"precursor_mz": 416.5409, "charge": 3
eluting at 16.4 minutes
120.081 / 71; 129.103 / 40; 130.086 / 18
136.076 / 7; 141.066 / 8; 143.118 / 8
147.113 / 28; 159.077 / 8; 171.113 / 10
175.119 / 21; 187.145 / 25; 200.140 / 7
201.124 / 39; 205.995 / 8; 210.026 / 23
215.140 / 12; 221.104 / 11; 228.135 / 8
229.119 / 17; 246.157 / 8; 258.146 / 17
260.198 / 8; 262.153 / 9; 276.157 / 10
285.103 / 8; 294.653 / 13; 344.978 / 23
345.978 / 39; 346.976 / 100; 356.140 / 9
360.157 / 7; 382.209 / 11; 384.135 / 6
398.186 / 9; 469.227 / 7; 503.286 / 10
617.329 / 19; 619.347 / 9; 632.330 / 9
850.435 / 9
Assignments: y_1 +K = 147.113, y_2 +E = 276.157, y_4 +NL = 503.286, y_5 +E = 632.330, y_7 +AF = 850.435, b_3 +IM[+15.9949]H = 398.186, b_4 +A = 469.227, y_1-18 = 129.103, y_1-17 = 130.086, y_2-18 = 258.146, M[+15.9949]HA internal = 356.140, immonium F = 120.081
Interpretation: IM[+15.9949]HAFENLEK (85%); or IMH[+15.9949]AFENLEK (10%)
The site of the modification is ambiguous.
Modifications: oxidation on M2
Formula: C55H86N14O17S
Calculated mass: 1246.6016 Da
Matched intensity: 34%
Cleavages seen: 6 of 9
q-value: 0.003
Specificity: one end was not made by the enzyme

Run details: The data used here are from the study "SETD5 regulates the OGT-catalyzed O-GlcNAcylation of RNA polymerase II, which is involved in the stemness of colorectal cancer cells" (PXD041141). The sample originates from Homo sapiens. The sample: strain: HEK293T; material: cells, anti-FLAG immunoprecipitate (SETD5 gel band); genotype: Flag-SETD5 and OGT overexpression; treatment: Thiamet-G (OGA inhibitor); extract: anti-FLAG immunoprecipitation, in-gel tryptic digest. The proteins were cleaved with trypsin. Fragment spectra were generated by HCD and measured on Orbitrap Fusion Lumos.